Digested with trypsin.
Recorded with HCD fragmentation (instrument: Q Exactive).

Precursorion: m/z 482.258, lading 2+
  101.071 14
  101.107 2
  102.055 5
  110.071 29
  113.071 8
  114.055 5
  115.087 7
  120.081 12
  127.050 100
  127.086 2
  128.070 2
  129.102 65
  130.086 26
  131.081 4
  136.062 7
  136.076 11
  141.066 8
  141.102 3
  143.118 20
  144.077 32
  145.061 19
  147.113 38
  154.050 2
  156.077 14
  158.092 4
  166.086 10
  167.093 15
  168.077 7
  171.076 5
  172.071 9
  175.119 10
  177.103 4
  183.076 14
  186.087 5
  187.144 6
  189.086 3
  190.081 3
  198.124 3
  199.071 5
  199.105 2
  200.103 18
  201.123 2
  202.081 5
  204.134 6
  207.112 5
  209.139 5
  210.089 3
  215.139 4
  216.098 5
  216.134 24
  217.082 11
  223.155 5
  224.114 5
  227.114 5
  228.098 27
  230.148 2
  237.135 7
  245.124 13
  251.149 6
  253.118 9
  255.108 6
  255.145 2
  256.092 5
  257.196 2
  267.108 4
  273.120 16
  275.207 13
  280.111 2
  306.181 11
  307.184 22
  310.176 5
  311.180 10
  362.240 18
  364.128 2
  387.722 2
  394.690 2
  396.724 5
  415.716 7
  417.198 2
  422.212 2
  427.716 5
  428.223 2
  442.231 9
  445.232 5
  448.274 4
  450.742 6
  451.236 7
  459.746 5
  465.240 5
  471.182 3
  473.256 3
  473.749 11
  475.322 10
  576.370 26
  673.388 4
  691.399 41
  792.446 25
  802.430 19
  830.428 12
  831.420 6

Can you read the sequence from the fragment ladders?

Since the precursor at m/z 482.258 has charge 2+, its neutral mass is 962.501 Da.

The y-ion series, read from the C-terminus, with a start of 19.018 (water plus a proton):
y1 147.113: +128.095 = K
y2 275.207: +128.094 = K
y3 362.240: +87.033 = S
y4 475.322: +113.082 = L/I
y5 576.370: +101.048 = T
y6 691.399: +115.029 = D
y7 792.446: +101.047 = T
Final y -> MH+: 171.06 = N with the terminal +57.02

From the N-terminus, the b series, with one proton (1.007) as its origin:
b1 172.071: +171.064 = N with the terminal +57.02
b2 273.120: +101.049 = T

Matched peptide: (+57.02)-NTDTLSKK. Calculated mass: 962.503 Da. The masses do not tell L from I, so that choice is not read from the ladders.

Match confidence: 85%
Peak annotations: 147.11 is y1 +K | 275.21 is y2 +K | 362.24 is y3 +S | 475.32 is y4 +L | 576.37 is y5 +T | 691.40 is y6 +D | 792.45 is y7 +T | 396.72 is y7(2+) | 172.07 is b1 +(+57.02)-N | 273.12 is b2 +T | 129.10 is y1-18 | 130.09 is y1-17 | 257.20 is y2-18 | 673.39 is y6-18 | 387.72 is y7-18(2+) | 255.11 is b2-18 | 256.09 is b2-17 | 471.18 is b4-18 | 144.08 is a1 | 245.12 is a2 | 473.26 is parent-18(2+) | 473.75 is parent-17(2+) | 417.20 is int. DTLS | 101.11 is Imm-K